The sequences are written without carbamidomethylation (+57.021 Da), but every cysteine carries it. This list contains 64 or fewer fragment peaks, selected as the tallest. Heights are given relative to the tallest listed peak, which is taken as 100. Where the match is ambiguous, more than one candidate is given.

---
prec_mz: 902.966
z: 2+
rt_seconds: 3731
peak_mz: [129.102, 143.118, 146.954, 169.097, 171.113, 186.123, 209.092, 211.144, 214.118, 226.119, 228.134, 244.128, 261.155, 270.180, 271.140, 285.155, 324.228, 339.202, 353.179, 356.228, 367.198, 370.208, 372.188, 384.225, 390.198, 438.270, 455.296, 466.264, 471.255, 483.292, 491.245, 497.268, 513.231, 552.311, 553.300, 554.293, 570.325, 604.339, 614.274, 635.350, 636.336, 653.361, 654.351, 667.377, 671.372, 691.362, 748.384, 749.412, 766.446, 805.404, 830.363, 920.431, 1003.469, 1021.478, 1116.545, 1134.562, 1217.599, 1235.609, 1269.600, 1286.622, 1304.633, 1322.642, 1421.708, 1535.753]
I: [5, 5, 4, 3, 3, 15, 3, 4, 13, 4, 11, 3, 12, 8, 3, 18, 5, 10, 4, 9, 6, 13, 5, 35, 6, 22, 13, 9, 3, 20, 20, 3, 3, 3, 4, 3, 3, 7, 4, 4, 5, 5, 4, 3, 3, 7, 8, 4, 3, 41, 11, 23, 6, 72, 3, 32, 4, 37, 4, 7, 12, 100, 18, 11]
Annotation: 261.155 (y2); 390.198 (y3); 491.245 (y4); 691.362 (y6); 748.384 (y7); 805.404 (y8); 920.431 (y9); 1021.478 (y10); 1134.562 (y11); 1235.609 (y12); 1322.642 (y13); 1421.708 (y14); 1535.753 (y15); 270.180 (b3); 384.225 (b4); 483.292 (b5); 570.325 (b6); 671.372 (b7); 244.128 (y2-NH3); 372.188 (y3-H2O); 1003.469 (y10-H2O); 1116.545 (y11-H2O); 1217.599 (y12-H2O); 1304.633 (y13-H2O); 367.198 (b4-NH3); 466.264 (b5-NH3); 552.311 (b6-H2O); 553.300 (b6-NH3); 653.361 (b7-H2O); 654.351 (b7-NH3); 766.446 (b8-H2O); 129.102 (a2); 356.228 (a4); 455.296 (a5); 143.118 (int. GI-CO); 171.113 (int. GI); 186.123 (int. NV-CO); 214.118 (int. NV); 228.134 (int. IN); 285.155 (int. GIN)
Putative IDs: {"VGINVSTITN(deam)GGSLTENK": "99%"}
PTMs: deamidation on N10; Calculated mass: 1803.9214 Da; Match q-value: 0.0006; Protein: Outer membrane protein beta-barrel domain-containing protein (PBR_2627, D8DYY2); Protein positions: 32-49; Residues the ladder does not order: V1-I3, S13-L14, N17-K18

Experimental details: In terms of species, the sample is from Segatella baroniae B14. Prevotella bryantii B14 was grown anaerobically with or without monensin (ethanol vehicle control) and sampled over 72 h for label-free proteomics. The design compares monensin-treated and control cultures across time points, with triplicate cultures. Conditions of this sample: strain: B14; material: cells; medium: M2-B. Cleaved with trypsin. Recorded with HCD fragmentation (instrument: Q Exactive HF).